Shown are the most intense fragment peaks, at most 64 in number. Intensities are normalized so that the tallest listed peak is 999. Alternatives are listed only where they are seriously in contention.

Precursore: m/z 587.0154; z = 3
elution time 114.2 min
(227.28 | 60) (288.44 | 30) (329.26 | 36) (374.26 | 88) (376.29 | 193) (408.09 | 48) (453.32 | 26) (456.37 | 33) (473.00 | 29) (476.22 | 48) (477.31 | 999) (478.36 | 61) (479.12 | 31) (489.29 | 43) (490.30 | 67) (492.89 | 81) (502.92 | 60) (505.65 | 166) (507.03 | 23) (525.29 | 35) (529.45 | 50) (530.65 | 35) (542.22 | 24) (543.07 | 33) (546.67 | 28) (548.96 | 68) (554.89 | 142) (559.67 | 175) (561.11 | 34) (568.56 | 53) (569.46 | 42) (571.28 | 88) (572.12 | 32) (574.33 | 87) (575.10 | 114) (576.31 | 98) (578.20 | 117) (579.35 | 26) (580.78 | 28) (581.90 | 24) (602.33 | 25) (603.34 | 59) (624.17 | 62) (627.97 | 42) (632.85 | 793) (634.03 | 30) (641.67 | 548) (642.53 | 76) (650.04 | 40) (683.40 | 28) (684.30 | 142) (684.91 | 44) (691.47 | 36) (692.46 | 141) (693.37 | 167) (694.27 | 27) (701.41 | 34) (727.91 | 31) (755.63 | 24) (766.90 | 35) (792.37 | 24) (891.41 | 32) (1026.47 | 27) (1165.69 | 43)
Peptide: LLFPAVNVNQSVTK[TMT6plex] (99%)
Chemical formula: C78[13C]4H136N19[15N]O22
Calculated monoisotopic mass: 1758.0243 Da
Error: +0.1 ppm
Explained intensity: 58%
Protein match: Adenosylhomocysteinase (PAPYR_7721, A0ABQ8UEP3)
Organism: Paratrimastix pyriformis
Stretches of unproven order: P4-A5, V8-Q10, S11-V12
Identified fragments: 227.28 -> b2, 374.26 -> b3, 376.29 -> y1, 477.31 -> y2, 478.36 -> y2 isotope, 502.92 -> y7^2+, 542.22 -> b5, 548.96 -> b10^2+, 559.67 -> y8^2+, 632.85 -> b12-H2O^2+, 641.67 -> b12^2+ or b6, 692.46 -> b13^2+, 693.37 -> y11^2+, 755.63 -> b7, 766.90 -> y12^2+, 1165.69 -> b11-H2O

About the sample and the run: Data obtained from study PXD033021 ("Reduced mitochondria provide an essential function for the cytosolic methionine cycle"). Organism(s): Paratrimastix pyriformis. Conditions of this sample: material: cells; tmt channels: differential centrifugation subcellular fractions (LOPIT). Proteolysis: trypsin. Recorded with CID fragmentation (instrument: Orbitrap Fusion). Fragments were measured at unit resolution, so match them within 0.5 m/z.